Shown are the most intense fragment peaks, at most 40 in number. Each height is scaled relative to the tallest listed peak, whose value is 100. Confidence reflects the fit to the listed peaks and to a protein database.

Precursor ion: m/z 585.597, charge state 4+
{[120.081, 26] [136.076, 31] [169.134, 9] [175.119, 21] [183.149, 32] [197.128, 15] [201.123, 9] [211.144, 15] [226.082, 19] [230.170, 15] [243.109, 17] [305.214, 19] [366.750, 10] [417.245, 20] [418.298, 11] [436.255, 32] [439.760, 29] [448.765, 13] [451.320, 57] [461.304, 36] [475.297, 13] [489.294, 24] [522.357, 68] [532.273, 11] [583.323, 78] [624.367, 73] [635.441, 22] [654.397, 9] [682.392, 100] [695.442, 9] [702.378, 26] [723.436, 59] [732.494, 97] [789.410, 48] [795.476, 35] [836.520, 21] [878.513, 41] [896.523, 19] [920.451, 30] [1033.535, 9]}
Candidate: [TMTpro]-MFVLTVAAENQVPLAK[TMTpro] (near certain)
PTMs: a TMTpro tag on the N-terminus and a TMTpro tag on K16
Elemental formula: C95[13C]14H181N21[15N]4O28S
Organism: Mus musculus
Order not fixed by the main ion series: V6-V12
Assigned peaks: Imm-F = 120.081, int. VP-28 = 169.134, int. PL-28 = 183.149, int. VP = 197.128, int. TV = 201.123, int. PL = 211.144, int. NQ = 243.109, whole tag = 305.214, y4(2+) = 366.750, b1 = 436.255, y1 = 451.320, y2 = 522.357, b2 = 583.323, y3 = 635.441, a3 = 654.397, b3 = 682.392, y4 = 732.494, b4 = 795.476, b5-18 = 878.513, b5 = 896.523

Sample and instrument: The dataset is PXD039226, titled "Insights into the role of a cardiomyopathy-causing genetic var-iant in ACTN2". The sample analysed here came from Mus musculus. Sample details: strain: C57BL/6J; material: embryonic heart ventricle; time: embryonic day 15.5; multiplexed genotypes: wild type and homozygous Actn2 p.Met228Thr (6 each). Digestion protease: trypsin. Acquisition instrument: Q Exactive HF.